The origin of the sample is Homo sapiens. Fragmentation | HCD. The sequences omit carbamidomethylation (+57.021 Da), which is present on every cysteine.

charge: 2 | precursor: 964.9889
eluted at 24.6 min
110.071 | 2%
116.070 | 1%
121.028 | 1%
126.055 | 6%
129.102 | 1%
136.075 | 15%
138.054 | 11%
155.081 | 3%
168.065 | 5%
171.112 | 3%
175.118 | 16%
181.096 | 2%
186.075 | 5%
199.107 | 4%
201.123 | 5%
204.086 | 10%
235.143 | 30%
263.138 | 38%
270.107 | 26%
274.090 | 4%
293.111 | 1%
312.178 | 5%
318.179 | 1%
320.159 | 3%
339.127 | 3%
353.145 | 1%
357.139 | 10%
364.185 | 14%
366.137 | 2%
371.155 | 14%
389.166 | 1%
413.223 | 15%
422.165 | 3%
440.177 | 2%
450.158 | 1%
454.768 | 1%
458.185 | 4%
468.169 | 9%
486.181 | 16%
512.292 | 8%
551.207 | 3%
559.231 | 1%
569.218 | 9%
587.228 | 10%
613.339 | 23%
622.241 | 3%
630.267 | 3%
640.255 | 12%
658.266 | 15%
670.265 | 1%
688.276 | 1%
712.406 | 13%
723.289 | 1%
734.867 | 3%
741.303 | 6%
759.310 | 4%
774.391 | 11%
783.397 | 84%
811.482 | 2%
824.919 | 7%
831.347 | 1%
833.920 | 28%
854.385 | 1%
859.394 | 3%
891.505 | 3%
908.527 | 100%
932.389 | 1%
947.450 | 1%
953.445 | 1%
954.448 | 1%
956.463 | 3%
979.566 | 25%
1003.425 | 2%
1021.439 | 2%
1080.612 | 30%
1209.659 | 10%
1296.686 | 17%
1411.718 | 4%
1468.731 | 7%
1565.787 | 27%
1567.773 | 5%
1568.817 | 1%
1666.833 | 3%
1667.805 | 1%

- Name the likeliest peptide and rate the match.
  YVTPGDSETAPVVTVTHR
Posterior probability: 99%

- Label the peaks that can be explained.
  110.071 imm H | 136.075 imm Y | 155.081 internal PG | 171.112 internal TP-28 | 175.118 y(1) | 181.096 internal TP-18 | 199.107 internal TP | 201.123 internal VT | 235.143 a(2) | 263.138 b(2) | 270.107 internal PGD | 312.178 y(2) | 357.139 internal PGDS | 364.185 b(3) | 371.155 internal TPGD | 389.166 internal SETA | 413.223 y(3) | 486.181 internal PGDSE | 512.292 y(4) | 587.228 internal PGDSET | 613.339 y(5) | 712.406 y(6) | 734.867 y(14)^2 | 774.391 y(15)-18^2 | 783.397 y(15)^2 | 811.482 y(7) | 824.919 y(16)-18^2 | 831.347 b(8)-18 | 833.920 y(16)^2 | 891.505 y(8)-17 | 908.527 y(8) | 932.389 b(9)-18 | 979.566 y(9) | 1003.425 b(10)-18 | 1021.439 b(10) | 1080.612 y(10) | 1209.659 y(11) | 1296.686 y(12) | 1411.718 y(13) | 1468.731 y(14) | 1565.787 y(15) | 1666.833 y(16)

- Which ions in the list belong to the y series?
  y1, y2, y3, y4, y5, y6, y7, y8, y9, y10, y11, y12, y13, y14, y15 and y16.

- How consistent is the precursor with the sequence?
  Theory gives m/z 964.9893; the error is then -0.4 ppm.